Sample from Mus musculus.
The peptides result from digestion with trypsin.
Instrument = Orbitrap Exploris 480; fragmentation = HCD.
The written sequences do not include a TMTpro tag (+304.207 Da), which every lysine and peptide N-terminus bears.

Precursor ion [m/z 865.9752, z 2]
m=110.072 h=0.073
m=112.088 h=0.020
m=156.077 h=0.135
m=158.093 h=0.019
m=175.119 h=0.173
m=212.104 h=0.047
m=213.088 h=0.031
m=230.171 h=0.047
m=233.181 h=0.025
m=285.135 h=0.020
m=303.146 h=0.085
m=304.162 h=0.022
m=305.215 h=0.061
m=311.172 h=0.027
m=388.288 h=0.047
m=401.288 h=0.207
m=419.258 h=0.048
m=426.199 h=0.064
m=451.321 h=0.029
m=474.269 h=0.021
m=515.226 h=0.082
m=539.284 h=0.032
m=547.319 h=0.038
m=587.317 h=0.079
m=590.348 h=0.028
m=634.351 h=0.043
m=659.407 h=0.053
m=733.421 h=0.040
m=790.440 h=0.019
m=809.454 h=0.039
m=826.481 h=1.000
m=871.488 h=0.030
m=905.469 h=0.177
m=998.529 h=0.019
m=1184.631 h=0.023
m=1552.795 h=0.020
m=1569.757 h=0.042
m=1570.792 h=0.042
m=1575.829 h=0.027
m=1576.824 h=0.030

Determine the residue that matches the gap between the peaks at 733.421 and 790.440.
A residue mass of 57.021, that of glycine (G), matches the observed gap of 57.019.

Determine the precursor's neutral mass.
1729.936 Da, where the mass equals 2 times (m/z − 1.00728).

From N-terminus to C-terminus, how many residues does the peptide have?
Residue count: 13.

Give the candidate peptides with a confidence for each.
1. NQSVGDPNVDLIR 99%

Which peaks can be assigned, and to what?
y1+: 175.12
y3+: 401.29
y7+: 826.48
y9+: 998.53
y11+: 1184.63
b1+: 419.26
b2+: 547.32
b3+: 634.35
b4+: 733.42
b5+: 790.44
b6+: 905.47
y1-NH3+: 158.09
y7-NH3+: 809.45
int PN: 212.10
int DP: 213.09
int PNV: 311.17
int DPNV: 426.20
int PNVDL: 539.28
imm R-NH3: 112.09
cleaved tag: 305.22

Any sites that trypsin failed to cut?
No missed cleavages.

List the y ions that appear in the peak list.
y1, y3, y7, y9 and y11.